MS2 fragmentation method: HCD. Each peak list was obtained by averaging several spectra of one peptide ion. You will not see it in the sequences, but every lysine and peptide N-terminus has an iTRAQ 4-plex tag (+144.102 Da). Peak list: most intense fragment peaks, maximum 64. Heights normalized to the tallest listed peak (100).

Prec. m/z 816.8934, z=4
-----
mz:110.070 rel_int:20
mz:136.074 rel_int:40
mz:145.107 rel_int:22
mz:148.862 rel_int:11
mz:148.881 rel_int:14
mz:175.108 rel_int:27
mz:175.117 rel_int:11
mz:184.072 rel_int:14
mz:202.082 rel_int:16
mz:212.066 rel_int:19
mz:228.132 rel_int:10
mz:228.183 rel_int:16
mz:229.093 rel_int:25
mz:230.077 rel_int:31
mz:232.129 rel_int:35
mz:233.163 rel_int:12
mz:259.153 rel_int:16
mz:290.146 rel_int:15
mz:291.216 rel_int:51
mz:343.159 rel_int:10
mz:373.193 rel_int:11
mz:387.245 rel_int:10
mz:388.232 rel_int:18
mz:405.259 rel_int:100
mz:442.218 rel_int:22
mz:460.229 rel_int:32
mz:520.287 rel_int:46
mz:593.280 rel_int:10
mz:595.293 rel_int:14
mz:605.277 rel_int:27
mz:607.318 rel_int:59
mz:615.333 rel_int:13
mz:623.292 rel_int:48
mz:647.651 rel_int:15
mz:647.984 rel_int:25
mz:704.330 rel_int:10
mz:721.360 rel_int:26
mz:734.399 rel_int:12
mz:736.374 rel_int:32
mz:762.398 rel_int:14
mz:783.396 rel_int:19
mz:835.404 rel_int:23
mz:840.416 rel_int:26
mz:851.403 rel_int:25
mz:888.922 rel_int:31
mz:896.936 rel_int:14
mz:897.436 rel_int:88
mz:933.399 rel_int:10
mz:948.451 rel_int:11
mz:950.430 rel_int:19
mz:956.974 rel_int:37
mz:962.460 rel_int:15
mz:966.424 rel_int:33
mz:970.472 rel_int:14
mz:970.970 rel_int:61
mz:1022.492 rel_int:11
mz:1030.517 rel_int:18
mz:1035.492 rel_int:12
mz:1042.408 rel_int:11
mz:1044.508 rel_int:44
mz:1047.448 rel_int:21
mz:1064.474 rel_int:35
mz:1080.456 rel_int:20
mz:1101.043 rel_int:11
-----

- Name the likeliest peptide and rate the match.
  NNSYLDDNVNKNNFFINDNNSDNK - 0.99

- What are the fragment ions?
  405.26,y2
897.44,b13++
970.97,b14++
607.32,y4
291.22,y1
623.29,b4
520.29,y3
1044.51,b15++
136.07,immonium Y
1064.47,y8
966.42,b7
736.37,b5
460.23,b3
230.08,int. DN
888.92,b13-NH3++
605.28,b4-H2O
721.36,y5
840.42,b12++
851.40,b6
229.09,int. NN
835.40,y6
442.22,b3-H2O
145.11,tag ion
1047.45,y8-NH3
783.40,b11++
950.43,y7
388.23,y2-NH3
202.08,int. NS
259.15,b1
962.46,b14-NH3++
184.07,int. NS-H2O
595.29,a4
615.33,int. NKNN
1035.49,b15-H2O++
1101.04,b16++
373.19,b2
228.13,int. IN
704.33,y5-NH3
387.25,y2-H2O
933.40,y7-NH3
343.16,int. IND

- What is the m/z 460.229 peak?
  m/z 460.229 is labelled b3, which refers to the first 3 residues (NNS), charge 1+.

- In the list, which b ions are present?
  b1, b2, b3, b4, b5, b6, b7, b11, b12, b13, b14, b15 and b16.

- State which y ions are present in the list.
  y1, y2, y3, y4, y5, y6, y7 and y8.